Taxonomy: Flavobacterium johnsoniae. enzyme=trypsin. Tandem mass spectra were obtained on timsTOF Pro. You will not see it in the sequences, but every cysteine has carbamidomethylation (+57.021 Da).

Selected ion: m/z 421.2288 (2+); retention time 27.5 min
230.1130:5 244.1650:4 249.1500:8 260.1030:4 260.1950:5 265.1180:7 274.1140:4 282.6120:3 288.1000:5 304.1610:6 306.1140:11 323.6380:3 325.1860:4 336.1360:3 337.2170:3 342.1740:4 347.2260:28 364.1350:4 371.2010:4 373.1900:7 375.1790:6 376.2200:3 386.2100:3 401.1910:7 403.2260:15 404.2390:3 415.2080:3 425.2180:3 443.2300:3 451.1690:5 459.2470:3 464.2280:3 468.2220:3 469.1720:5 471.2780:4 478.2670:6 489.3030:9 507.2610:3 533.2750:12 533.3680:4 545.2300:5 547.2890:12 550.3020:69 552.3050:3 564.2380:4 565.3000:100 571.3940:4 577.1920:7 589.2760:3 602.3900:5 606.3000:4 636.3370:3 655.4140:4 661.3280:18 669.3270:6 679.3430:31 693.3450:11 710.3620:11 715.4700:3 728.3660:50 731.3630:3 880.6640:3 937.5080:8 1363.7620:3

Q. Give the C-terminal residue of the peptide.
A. K (lysine).

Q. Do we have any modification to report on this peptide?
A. Nope.

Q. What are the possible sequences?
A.
  LYSMSLK (0.99)

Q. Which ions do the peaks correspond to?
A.
ion	m/z
y2+	260.1950
y3+	347.2260
y4+	478.2670
y5+	565.3000
y6+	728.3660
y5-H2O+	547.2890
y6-H2O+	710.3620
b5-H2O+	564.2380
int YSMS	469.1720

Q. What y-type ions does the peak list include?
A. y2, y3, y4, y5 and y6.